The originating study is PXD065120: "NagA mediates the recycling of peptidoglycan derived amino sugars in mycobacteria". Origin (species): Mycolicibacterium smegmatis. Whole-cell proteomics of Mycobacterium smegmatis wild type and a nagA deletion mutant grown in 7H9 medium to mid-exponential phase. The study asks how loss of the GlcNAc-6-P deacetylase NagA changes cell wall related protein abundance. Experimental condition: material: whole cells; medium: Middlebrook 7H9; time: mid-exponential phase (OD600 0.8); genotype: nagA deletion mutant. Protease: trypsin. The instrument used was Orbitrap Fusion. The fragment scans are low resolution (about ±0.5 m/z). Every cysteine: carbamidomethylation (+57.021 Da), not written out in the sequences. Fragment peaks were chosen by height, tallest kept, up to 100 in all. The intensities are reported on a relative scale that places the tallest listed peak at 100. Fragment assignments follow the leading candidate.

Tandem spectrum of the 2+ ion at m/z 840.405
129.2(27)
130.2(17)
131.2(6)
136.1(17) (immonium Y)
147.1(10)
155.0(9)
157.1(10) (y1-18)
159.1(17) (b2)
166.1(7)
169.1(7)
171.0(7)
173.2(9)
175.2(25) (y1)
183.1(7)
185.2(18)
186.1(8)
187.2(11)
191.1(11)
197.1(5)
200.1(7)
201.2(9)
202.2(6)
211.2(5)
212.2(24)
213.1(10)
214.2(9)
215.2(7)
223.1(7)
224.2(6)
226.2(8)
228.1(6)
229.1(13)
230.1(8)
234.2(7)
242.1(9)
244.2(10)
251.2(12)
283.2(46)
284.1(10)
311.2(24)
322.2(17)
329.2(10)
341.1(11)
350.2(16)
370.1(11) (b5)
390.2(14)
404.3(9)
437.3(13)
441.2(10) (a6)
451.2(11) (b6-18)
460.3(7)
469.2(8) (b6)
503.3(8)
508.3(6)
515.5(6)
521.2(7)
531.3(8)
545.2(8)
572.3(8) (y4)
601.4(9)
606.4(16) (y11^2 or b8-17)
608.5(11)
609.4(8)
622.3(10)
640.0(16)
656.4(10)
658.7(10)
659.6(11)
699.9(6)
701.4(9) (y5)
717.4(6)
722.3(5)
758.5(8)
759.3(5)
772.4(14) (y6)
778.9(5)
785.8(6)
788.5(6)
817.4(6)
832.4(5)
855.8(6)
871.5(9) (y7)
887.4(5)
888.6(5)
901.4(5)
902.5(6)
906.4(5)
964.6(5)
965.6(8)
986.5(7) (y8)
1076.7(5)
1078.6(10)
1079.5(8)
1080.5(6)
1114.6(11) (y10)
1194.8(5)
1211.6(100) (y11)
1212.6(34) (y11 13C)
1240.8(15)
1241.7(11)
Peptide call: ASPGGVPGADVAEYYAR
Certainty: 99%
Not ruled out: none close
Mods: none
Calculated monoisotopic mass: 1678.7951 Da
Share of listed intensity explained: 29%
Backbone bonds with an ion: 10 of 16
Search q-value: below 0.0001
Protein match: Oxidoreductase (MSMEG_3137, A0QX14)
Residues: 36-52
Taxon: Mycolicibacterium smegmatis
Observed mass: 1678.795 Da
Residues the ladder does not order: A1-S2, P3-G5, G8-A9, Y14-A16